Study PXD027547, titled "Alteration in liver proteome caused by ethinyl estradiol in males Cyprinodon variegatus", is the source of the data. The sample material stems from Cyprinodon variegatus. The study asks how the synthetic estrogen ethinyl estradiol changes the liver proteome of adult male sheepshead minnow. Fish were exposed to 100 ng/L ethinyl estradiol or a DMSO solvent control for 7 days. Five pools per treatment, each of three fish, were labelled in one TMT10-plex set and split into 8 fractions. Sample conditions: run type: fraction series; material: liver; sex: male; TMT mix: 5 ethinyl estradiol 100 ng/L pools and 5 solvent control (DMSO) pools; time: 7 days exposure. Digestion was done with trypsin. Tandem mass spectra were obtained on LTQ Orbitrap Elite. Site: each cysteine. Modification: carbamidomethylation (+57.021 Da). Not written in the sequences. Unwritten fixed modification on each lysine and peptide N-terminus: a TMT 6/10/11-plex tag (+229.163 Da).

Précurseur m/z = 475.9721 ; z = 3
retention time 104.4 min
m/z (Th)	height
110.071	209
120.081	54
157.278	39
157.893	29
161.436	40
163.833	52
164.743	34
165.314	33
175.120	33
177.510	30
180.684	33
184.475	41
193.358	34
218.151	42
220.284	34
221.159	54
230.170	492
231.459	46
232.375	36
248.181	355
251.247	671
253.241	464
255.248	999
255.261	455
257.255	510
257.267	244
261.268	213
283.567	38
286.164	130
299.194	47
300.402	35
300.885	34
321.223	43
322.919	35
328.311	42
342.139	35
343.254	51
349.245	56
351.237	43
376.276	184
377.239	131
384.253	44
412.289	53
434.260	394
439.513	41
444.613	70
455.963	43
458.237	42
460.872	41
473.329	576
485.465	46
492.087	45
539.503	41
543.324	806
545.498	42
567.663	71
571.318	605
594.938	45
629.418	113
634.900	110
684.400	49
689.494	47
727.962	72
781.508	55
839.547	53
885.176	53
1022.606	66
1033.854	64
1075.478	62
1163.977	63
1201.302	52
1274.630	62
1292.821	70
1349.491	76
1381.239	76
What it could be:
1) FGHLIGVPK	99%
Molecular formula: C63[13C]8H114N14[15N]2O14
Matched intensity: 37%
Bond coverage: 7 of 8
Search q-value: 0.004
Species: Cyprinodon variegatus
Order taken from the database: G6-V7
Peak annotations:
- H immonium, 110.071
- F immonium, 120.081
- cleaved tag, 230.170
- b3(2+), 286.164
- a1, 349.245
- y1, 376.276
- b1, 377.239
- b2, 434.260
- y2, 473.329
- a3, 543.324
- b3, 571.318
- y4, 629.418
- b4, 684.400